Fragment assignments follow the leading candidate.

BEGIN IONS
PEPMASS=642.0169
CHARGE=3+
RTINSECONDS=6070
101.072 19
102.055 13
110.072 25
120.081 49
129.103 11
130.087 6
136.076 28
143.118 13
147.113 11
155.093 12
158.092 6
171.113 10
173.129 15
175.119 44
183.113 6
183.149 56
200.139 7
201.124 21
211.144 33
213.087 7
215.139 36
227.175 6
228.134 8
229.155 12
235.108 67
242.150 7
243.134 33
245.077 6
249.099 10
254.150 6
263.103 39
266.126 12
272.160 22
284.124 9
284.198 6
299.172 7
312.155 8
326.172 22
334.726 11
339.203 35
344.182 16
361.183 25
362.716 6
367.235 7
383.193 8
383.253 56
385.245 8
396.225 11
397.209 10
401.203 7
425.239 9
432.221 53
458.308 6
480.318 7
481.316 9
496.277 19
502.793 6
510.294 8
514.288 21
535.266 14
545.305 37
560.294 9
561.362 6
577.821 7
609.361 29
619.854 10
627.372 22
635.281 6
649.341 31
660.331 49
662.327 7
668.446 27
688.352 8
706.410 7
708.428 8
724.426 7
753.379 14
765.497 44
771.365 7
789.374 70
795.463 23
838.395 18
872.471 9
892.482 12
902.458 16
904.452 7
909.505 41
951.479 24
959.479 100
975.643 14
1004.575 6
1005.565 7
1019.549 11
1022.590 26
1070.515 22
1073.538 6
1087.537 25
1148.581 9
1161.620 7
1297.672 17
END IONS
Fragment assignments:
- 175.119: y1
- 361.183: y3
- 432.221: y4
- 545.305: y5
- 660.331: y6
- 789.374: y7
- 902.458: y8
- 959.479: y9
- 1087.537: y10
- 1297.672: y12
- 649.341: y12^2+
- 243.134: b2
- 344.182: b3
- 514.288: b5
- 627.372: b6
- 724.426: b7
- 1022.590: b10
- 158.092: y1-17
- 771.365: y7-18
- 1070.515: y10-17
- 535.266: y10-18^2+
- 326.172: b3-18
- 425.239: b4-18
- 496.277: b5-18
- 609.361: b6-18
- 706.410: b7-18
- 1004.575: b10-18
- 1005.565: b10-17
- 215.139: a2
- 143.118: internal VA-28
- 171.113: internal VA
- 173.129: internal TV-28
- 183.113: internal TV-18
- 183.149: internal LP-28
- 201.124: internal TV
- 211.144: internal LP
- 242.150: internal LQ
- 245.077: internal ED
- 254.150: internal TVA-18
- 272.160: internal TVA
- 284.198: internal VAL
- 299.172: internal LQG
- 339.203: internal PLQ
- 385.245: internal TVAL
- 396.225: internal PLQG
- 401.203: internal ETVA
- 101.072: immonium Q
- 102.055: immonium E
Best hit: LETVALPLQGLEDLAADR
Reliability: 99%
Runners-up: none found
Formula: C84H142N22O29
Precursor mass error: -1.3 ppm
Matched intensity: 58%
Protein match: Microtubule-actin cross-linking factor 1, isoforms 1/2/3/4/5 (MACF1, Q9UPN3)
Protein's organism: Homo sapiens
Another precursor seems to contribute: DFLNSFSTLLK (2+), giving y1 147.113, b2 263.103, y5 561.362, y6 708.428, y7 795.463, y8 909.505

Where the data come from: Organism: Homo sapiens. Digestion enzyme: trypsin. Fragmentation = HCD.